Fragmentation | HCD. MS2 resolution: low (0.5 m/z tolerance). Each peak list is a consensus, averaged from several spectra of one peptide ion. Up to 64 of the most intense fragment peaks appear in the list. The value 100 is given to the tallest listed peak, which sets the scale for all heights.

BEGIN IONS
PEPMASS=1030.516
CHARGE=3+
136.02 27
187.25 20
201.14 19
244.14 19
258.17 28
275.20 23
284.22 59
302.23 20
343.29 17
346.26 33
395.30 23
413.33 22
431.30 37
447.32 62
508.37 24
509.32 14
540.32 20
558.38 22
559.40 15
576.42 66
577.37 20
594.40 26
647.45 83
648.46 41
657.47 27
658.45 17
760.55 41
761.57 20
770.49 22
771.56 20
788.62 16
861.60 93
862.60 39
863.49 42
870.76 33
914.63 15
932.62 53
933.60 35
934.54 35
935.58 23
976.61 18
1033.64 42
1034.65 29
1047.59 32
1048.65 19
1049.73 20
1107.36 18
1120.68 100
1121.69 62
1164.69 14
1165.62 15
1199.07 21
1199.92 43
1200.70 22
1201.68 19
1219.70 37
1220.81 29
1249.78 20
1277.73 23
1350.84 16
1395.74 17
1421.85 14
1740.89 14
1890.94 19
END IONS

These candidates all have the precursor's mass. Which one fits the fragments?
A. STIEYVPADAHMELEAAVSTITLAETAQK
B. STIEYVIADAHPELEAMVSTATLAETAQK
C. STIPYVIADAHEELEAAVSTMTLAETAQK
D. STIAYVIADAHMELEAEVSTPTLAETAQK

B. The b and y ions that match come to 16 for A, 24 for B, 15 for C and 12 for D.

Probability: 99%
Interpreted peaks: 136.02: imm. Y | 258.17: y2-NH3 | 275.20: y2 | 284.22: b3-H2O | 302.23: b3 | 346.26: y3 | 413.33: b4-H2O | 431.30: b4 | 447.32: y4 | 558.38: y5-H2O | 576.42: y5 | 577.37: y5 isotope | 594.40: b5 | 647.45: y6 | 648.46: y6 isotope | 760.55: y7 | 761.57: y7 isotope | 770.49: b14 2+ | 861.60: y8 | 862.60: y8 isotope | 870.76: b16 2+ | 914.63: y9-H2O | 932.62: y9 | 933.60: y9 isotope | 976.61: b18-H2O 2+ | 1033.64: y10 | 1034.65: y10 isotope | 1049.73: y20 2+ | 1107.36: y21 2+ | 1120.68: y11 | 1121.69: y11 isotope | 1165.62: b22 2+ | 1199.07: y23 2+ | 1219.70: y12 | 1220.81: y12 isotope | 1350.84: y13 | 1421.85: y14